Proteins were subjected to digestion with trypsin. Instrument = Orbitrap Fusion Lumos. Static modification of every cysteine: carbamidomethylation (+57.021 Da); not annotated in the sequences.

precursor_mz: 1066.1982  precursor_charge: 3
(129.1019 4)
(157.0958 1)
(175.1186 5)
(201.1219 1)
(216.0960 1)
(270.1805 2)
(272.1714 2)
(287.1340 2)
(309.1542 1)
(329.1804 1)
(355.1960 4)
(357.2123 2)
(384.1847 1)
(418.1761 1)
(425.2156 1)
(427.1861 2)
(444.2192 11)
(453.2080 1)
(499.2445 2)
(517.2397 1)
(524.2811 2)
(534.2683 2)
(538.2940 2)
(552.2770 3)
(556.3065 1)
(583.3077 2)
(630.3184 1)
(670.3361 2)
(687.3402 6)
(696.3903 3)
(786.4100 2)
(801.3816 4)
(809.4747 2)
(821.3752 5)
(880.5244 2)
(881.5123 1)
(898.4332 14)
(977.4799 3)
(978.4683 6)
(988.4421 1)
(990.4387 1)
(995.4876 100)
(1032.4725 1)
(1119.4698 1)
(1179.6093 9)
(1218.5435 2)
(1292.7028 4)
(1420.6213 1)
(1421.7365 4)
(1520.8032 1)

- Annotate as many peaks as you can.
  y1 +R: 175.1186
y4 +PGD: 444.2192
y6 +SV: 630.3184
y8 +NG: 801.3816
y9 +P: 898.4332
y10 +P: 995.4876
y12 +LA: 1179.6093
y13 +I: 1292.7028
y14 +E: 1421.7365
y15 +V: 1520.8032
b2 +GV: 157.0958
b3 +L: 270.1805
b4 +S: 357.2123
b6 +QA: 556.3065
b8 +MV: 786.4100
y10-18: 977.4799
y10-17: 978.4683
b6-18: 538.2940
a2: 129.1019
int(LS): 201.1219
int(SQ): 216.0960
int(SQA): 287.1340
int(PPN): 309.1542
int(LSQ): 329.1804
int(PEK): 355.1960
int(SQAM): 418.1761
int(PPNGS): 453.2080
int(PPNGSV): 552.2770
int(PEKVE): 583.3077
int(PEKVEI): 696.3903

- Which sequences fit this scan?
  - GVLSQAMVMCASSPEKVEILAPPNGSVPGDR (prob. 99%)

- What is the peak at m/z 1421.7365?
  The ion y14 accounts for m/z 1421.7365: the last 14 residues (EILAPPNGSVPGDR), charge 1+.